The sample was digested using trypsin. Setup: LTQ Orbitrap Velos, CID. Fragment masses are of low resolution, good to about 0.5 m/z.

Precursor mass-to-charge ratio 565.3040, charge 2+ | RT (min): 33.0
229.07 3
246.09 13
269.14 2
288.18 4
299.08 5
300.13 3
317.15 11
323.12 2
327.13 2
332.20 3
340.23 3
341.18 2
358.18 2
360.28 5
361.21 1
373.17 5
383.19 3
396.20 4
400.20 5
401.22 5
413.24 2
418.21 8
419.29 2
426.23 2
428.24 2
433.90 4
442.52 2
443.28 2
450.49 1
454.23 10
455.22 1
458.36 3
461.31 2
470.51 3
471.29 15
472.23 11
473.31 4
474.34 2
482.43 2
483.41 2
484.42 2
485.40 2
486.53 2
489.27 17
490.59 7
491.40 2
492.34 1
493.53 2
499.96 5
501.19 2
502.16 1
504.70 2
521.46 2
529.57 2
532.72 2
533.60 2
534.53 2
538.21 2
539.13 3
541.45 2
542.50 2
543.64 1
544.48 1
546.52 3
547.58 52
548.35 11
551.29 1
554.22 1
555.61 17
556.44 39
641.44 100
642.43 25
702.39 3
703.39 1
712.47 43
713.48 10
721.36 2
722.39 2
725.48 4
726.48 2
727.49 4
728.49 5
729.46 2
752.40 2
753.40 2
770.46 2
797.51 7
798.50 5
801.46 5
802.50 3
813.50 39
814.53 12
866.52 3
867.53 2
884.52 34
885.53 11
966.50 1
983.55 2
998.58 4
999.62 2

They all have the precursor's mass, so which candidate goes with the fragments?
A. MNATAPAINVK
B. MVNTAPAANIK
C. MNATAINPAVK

(A)
How many b and y ions match? 16 for A, 4 for B and 12 for C.

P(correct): 99%
Annotation: 641.44 -> y6 | 712.47 -> y7 | 556.44 -> prec-H2O^2 | 813.50 -> y8 | 884.52 -> y9 | 642.43 -> y6 isotope | 489.27 -> b5 | 471.29 -> b5-H2O | 246.09 -> b2 | 814.53 -> y8 isotope | 885.53 -> y9 isotope | 317.15 -> b3 | 713.48 -> y7 isotope | 418.21 -> b4 | 400.20 -> b4-H2O | 299.08 -> b3-H2O | 360.28 -> y3 | 998.58 -> y10 | 473.31 -> y4 | 229.07 -> b2-NH3 | 770.46 -> b8 | 999.62 -> y10 isotope | 419.29 -> b4 isotope | 361.21 -> y3 isotope